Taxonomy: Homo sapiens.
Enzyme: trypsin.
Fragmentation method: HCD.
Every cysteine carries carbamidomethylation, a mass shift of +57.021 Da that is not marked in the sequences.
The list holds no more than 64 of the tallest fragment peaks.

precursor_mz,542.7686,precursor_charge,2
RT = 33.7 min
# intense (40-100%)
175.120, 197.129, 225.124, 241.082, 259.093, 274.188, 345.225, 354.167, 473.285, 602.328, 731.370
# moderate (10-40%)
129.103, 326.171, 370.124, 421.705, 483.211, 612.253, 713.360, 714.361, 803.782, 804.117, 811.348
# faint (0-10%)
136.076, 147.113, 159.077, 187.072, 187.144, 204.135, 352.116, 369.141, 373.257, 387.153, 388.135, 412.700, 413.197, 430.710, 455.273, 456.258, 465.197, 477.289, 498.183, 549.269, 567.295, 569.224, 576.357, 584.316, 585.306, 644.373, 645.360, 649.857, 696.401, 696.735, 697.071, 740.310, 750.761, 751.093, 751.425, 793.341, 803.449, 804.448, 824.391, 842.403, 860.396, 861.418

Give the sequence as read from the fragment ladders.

The precursor sits at m/z 542.7686 with charge 2+, so the neutral mass is 1083.523 Da.

y series, C-terminal end first, starting from the mass of water plus a proton (19.018):
y1 175.120: +156.102 = R
y2 274.188: +99.068 = V
y3 345.225: +71.037 = A
y4 473.285: +128.060 = Q
y5 602.328: +129.043 = E
y6 731.370: +129.042 = E
Intact peptide (MH+) less the final y ion: 353.16 = a gap of unknown composition

b ladder as read from the N-terminus, with a proton (1.007) as the base:
b? 225.124: +224.117 = a gap of unknown composition
b? 354.167: +129.043 = E
b? 483.211: +129.044 = E
b? 612.253: +129.042 = E
b? 740.310: +128.057 = Q
b? 811.348: +71.038 = A
How far from the last b ion to MH+ minus water? 255.17 = a gap, perhaps R + V

That gives <224.117>EEEQAVR; these steps do not settle the rest.

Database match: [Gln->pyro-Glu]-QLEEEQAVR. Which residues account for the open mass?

Gap 224.117 -> [Gln->pyro-Glu]-QL (224.116)
The whole peptide comes to 1083.520 Da, against 1083.523 measured.

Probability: 99%
Fragment annotation:
- 175.120: y1
- 197.129: a2
- 225.124: b2
- 241.082: internal EE-H2O
- 259.093: internal EE
- 274.188: y2
- 326.171: a3
- 345.225: y3
- 354.167: b3
- 369.141: internal EEQ-H2O
- 370.124: internal EEE-H2O
- 387.153: internal EEQ
- 388.135: internal EEE
- 421.705: y7-H2O++
- 430.710: y7++
- 455.273: y4-H2O
- 456.258: y4-NH3
- 465.197: b4-H2O
- 473.285: y4
- 483.211: b4
- 584.316: y5-H2O
- 585.306: y5-NH3
- 602.328: y5
- 612.253: b5
- 713.360: y6-H2O
- 731.370: y6
- 740.310: b6
- 793.341: b7-H2O
- 811.348: b7
- 842.403: y7-H2O